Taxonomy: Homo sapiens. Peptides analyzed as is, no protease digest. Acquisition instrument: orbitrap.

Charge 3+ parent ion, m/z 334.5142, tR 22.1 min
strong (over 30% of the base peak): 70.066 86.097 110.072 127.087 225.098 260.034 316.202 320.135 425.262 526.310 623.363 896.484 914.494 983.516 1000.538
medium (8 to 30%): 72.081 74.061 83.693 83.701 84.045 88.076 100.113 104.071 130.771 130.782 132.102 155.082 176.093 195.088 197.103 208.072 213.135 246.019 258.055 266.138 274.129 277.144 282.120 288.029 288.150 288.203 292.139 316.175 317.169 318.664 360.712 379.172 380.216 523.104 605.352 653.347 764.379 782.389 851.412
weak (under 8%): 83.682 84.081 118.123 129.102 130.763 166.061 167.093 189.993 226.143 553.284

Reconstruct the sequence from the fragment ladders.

A neutral mass of 1000.521 Da follows from the precursor at m/z 334.5142 with charge 3+.

y series, read from the C-terminus, beginning at water plus a proton (19.018):
y1 132.102: +113.084 = L/I
y2 288.203: +156.101 = R
y3 425.262: +137.059 = H
y4 526.310: +101.048 = T
y5 623.363: +97.053 = P
y? 914.494: +291.131 = possibly Q + Y
Taking the last y ion from MH+ leaves 87.03 = S

Take a proton (1.007) as the start and read the b series from the N-terminus:
b2 225.098: +224.091 = possibly H + S
b3 282.120: +57.022 = G
b4 379.172: +97.052 = P

Across the two ladders, b 225.098 to the complement of y 914.494: 137.06 = H

So the match is SHGPPTHRL, and its mass works out to 1000.520 Da. Telling L from I takes more than these masses.

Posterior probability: 99%
Peak labels:
70.066  imm. P
74.061  imm. T
86.097  imm. L/I
110.072  imm. H
127.087  internal GP-28
132.102  y1
155.082  internal GP
167.093  internal HG-28
195.088  internal HG
197.103  a2
213.135  y3^2
225.098  b2
282.120  b3
288.203  y2
292.139  internal HGP
360.712  y6^2
379.172  b4
380.216  y7-18^2
425.262  y3
526.310  y4
605.352  y5-18
623.363  y5
896.484  y8-18
914.494  y8